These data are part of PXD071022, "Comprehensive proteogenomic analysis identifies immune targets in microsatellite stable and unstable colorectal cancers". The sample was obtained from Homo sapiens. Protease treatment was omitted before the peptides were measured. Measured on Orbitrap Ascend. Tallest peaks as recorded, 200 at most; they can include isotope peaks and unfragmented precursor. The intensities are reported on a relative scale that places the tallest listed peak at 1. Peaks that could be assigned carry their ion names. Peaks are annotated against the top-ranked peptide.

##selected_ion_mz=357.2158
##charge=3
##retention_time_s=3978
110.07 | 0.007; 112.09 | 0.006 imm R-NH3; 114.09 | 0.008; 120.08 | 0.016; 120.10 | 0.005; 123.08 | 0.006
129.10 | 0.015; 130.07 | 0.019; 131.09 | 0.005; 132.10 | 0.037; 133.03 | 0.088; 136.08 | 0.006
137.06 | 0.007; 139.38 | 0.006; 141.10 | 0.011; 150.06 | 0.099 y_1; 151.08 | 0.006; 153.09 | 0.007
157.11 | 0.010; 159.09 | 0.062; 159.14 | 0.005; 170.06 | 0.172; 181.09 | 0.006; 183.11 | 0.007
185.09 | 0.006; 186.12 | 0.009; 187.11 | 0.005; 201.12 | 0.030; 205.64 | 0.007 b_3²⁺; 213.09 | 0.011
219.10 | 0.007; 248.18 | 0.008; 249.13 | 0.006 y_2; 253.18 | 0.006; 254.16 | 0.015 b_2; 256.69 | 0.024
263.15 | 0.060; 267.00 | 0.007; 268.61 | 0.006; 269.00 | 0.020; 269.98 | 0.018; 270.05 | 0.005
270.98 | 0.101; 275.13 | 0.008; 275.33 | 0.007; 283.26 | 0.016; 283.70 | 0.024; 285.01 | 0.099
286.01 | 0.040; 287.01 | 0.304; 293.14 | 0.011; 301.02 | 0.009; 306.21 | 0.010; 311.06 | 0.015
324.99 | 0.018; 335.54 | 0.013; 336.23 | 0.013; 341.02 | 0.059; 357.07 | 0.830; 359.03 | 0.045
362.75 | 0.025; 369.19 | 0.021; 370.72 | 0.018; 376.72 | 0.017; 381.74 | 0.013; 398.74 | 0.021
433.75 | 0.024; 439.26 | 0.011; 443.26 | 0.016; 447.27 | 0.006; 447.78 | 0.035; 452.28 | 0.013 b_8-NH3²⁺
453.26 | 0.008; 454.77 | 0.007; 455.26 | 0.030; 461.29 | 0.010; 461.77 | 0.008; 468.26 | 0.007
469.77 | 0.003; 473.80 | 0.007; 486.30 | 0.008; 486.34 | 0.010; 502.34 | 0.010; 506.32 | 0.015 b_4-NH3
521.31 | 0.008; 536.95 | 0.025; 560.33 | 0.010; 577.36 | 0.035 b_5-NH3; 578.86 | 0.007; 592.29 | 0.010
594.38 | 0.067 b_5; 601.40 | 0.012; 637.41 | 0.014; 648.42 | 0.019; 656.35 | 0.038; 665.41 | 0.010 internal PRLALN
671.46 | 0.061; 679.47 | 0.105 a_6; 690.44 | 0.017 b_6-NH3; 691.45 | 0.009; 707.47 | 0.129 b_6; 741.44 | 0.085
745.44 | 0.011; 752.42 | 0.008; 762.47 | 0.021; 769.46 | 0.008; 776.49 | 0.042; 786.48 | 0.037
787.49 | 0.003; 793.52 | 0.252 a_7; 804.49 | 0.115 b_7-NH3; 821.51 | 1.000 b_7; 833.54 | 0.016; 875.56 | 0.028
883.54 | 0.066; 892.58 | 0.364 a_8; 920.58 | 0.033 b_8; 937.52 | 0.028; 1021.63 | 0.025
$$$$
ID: RPRLALNVM
How sure: very high, 99%
Other possibilities: n/a
Modified residues: none
Molecular formula: C46H84N16O11S
Mass error: +2.8 ppm
Matched intensity: 41%
Cleavages seen: 6 of 8
Protein match: Lipid scramblase CLPTM1L (CLPTM1L, Q96KA5)
Species: Homo sapiens
Stretches of unproven order: R1-P2, L4-A5